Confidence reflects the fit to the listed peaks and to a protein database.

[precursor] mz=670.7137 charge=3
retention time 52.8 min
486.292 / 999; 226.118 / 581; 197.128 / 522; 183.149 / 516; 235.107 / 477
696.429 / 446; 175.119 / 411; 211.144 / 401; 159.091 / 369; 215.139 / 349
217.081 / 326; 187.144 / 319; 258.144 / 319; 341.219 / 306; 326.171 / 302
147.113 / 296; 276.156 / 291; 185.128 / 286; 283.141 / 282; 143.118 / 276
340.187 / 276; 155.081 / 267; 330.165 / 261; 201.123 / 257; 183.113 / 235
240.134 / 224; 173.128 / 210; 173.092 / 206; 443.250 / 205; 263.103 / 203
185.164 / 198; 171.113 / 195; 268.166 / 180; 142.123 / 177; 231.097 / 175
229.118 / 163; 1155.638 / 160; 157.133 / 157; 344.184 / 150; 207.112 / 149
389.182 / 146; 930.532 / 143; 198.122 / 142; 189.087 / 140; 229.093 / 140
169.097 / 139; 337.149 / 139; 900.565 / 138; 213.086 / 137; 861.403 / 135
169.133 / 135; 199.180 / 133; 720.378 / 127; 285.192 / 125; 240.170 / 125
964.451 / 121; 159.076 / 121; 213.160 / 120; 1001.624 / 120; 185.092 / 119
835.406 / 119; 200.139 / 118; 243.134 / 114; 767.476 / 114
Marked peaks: nothing assigned
Best hit: no peptide assigned
Observed mass: 2009.119 Da

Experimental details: The proteins were cleaved with trypsin. Fragmentation: HCD.